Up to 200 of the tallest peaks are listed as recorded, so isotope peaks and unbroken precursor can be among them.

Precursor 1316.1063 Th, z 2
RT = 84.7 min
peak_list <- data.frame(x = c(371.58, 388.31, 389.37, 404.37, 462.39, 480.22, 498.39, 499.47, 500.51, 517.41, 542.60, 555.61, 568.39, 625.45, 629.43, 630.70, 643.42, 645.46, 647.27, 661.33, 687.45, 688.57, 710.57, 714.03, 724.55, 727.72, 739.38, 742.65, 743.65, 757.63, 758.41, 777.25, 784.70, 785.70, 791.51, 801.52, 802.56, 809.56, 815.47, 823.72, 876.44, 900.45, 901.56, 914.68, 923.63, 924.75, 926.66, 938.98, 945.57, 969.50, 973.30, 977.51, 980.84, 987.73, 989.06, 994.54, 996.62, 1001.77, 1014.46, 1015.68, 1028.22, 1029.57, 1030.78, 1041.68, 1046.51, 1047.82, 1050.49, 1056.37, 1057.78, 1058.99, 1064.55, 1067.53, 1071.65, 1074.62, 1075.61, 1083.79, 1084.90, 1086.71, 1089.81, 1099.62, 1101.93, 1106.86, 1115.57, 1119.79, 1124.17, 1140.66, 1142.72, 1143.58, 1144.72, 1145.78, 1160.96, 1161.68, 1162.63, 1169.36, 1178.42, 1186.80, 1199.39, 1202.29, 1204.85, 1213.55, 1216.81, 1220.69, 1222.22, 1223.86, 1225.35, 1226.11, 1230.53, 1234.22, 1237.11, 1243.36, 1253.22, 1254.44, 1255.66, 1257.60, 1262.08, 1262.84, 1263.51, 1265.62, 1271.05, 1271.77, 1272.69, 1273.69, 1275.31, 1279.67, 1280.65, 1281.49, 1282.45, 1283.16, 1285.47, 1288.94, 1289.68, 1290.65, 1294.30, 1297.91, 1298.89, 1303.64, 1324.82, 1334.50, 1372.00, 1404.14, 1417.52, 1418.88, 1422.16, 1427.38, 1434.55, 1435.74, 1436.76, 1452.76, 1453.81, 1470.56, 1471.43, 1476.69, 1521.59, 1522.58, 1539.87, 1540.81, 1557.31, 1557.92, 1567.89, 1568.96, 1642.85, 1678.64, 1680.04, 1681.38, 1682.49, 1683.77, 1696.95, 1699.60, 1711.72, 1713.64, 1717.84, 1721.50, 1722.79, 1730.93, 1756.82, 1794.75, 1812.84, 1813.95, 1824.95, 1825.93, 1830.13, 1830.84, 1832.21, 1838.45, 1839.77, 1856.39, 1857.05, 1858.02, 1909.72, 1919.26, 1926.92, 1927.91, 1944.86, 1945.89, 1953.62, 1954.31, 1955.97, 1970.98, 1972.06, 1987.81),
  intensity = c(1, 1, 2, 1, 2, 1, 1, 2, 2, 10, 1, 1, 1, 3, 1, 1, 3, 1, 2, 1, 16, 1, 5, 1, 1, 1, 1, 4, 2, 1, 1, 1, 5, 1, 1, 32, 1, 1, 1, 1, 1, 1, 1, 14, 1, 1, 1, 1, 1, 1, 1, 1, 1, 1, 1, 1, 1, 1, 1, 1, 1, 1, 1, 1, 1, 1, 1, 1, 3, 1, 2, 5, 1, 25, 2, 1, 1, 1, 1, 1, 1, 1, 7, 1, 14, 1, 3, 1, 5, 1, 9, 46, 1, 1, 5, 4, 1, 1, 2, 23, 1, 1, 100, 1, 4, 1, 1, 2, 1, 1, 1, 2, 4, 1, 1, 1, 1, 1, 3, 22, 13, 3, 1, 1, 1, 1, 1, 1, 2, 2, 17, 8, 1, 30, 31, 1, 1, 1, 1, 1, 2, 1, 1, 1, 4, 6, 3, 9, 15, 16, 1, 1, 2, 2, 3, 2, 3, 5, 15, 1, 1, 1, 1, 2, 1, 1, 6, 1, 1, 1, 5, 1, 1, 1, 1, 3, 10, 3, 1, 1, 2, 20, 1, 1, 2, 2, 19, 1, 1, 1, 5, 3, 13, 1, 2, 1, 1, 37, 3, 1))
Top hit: STPVLYNC[Carbamidomethyl]ENEYSC[Carbamidomethyl]INGIQELK
Est. probability: 0.99
Close rivals: none close
PTMs: carbamidomethylation on C8 and carbamidomethylation on C14; Theoretical neutral mass: 2630.1993 Da; Matched intensity: 60%; Order taken from the database: S1-T2, P3-V4, E11-Y12, G17-I18, Q19-K22
Peak identities:
1222.22: y20^2+
1161.68: y10
1970.98: y16
801.52: y7
1074.62: y9
1830.84: b15
1857.05: y15
1289.68: b11-H2O
1470.56: b12
687.45: y6
1453.81: y12
1567.89: y13
914.68: y8
1124.17: y18^2+
1944.86: b16
517.41: y4
1812.84: b15-H2O
1452.76: b12-H2O
1435.74: y12-H2O
1696.95: y14
1717.84: b14
1067.53: y17^2+
1557.92: b13
1926.92: b16-H2O
1144.72: y10-NH3
1539.87: b13-H2O
1972.06: y16 13C
643.42: b6-H2O
499.47: y4-H2O
1075.61: y9 13C
1568.96: y13 13C
688.57: y6 13C
802.56: y7 13C
1471.43: b12 13C
1162.63: y10 13C
1945.89: b16 13C
1858.02: y15 13C
1145.78: y10-NH3 13C

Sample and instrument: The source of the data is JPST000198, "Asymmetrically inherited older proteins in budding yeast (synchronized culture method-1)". Sample: Saccharomyces cerevisiae. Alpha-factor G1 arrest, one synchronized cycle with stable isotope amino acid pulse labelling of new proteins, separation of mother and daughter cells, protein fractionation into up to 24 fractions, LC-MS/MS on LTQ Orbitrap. Recorded for this sample: material: mother cells; treatment: alpha-factor synchronization; time: one cell cycle after G1 release; fraction: fraction 4. The proteins had been digested by trypsin. The mass spectrometer used for acquisition was LTQ Orbitrap. Fragment masses are of low resolution, good to about 0.5 m/z.